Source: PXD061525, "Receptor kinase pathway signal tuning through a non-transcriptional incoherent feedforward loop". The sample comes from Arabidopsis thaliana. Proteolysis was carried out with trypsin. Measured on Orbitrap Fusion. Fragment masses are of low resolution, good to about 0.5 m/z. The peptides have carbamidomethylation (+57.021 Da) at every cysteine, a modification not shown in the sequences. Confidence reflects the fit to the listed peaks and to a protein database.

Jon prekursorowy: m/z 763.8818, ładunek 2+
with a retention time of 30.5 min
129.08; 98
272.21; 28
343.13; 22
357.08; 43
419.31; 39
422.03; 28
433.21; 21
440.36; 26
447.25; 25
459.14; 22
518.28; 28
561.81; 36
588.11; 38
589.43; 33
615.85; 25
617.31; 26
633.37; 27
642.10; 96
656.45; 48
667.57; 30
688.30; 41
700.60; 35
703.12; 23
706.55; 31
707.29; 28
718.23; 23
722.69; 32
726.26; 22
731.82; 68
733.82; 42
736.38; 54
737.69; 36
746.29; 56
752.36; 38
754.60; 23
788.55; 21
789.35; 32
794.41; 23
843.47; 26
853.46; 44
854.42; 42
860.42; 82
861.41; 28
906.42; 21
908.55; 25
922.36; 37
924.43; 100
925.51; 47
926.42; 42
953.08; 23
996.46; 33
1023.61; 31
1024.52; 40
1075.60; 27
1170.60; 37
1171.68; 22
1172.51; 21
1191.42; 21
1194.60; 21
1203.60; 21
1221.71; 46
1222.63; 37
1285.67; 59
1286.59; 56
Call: LKDFVATM[Oxidation]QSNEK
Reliability: very strong
Lower-ranked matches: none found
Mods: oxidation on M8 | Theoretical neutral mass: 1525.7446 Da | Bonds covered: 8 of 12
Assignments:
ion	m/z
y1-H2O	129.08
b3	357.08
y4-H2O	459.14
b6-H2O	656.45
y12++	707.29
y6	752.36
y7	853.46
y8-H2O	906.42
b8	922.36
y8	924.43
y8 M+1	925.51
y9	1023.61
y10	1170.60
y10 M+1	1171.68
y11	1285.67
y11 M+1	1286.59